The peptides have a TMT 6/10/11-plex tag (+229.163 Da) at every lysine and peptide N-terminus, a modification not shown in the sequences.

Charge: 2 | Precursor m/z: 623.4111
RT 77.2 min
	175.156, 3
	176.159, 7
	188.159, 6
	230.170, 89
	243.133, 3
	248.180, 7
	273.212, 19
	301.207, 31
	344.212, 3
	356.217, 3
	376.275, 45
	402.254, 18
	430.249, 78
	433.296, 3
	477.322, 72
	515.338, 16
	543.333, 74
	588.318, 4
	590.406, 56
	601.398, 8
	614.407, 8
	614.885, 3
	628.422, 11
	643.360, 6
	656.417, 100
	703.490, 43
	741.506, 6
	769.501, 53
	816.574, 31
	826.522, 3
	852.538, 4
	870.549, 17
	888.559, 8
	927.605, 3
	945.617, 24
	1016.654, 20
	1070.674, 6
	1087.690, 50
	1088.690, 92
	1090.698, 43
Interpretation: AELLITK - 99%
PTMs: only the fixed ones | Elemental formula: C52[13C]8H106N10[15N]2O15 | Calculated monoisotopic mass: 1244.8110 Da | Cleavages seen: 6 of 6 | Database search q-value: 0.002 | Protein's organism: Drosophila melanogaster | Neutral mass: 1244.808 Da | Order not shown by the fragments: none
Explained peaks:
230.170,whole tag
243.133,int EL
273.212,a1
301.207,b1
356.217,int ELL
376.275,y1
402.254,a2
430.249,b2
477.322,y2
515.338,a3
543.333,b3
590.406,y3
614.407,precursor-H2O++
628.422,a4
656.417,b4
703.490,y4
741.506,a5
769.501,b5
816.574,y5
852.538,b6-H2O
870.549,b6
927.605,y6-H2O
945.617,y6

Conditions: Sample origin: Drosophila melanogaster. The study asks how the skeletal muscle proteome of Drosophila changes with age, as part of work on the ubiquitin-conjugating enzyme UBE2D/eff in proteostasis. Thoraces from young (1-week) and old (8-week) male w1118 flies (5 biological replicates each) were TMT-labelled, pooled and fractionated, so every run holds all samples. Sample conditions: run type: fraction series; strain: w1118; material: thorax (skeletal muscle), male; mixed conditions: age 1 week and 8 weeks; fraction: 3. The digestion used trypsin. Mass spectrometer Orbitrap Fusion, fragmentation HCD.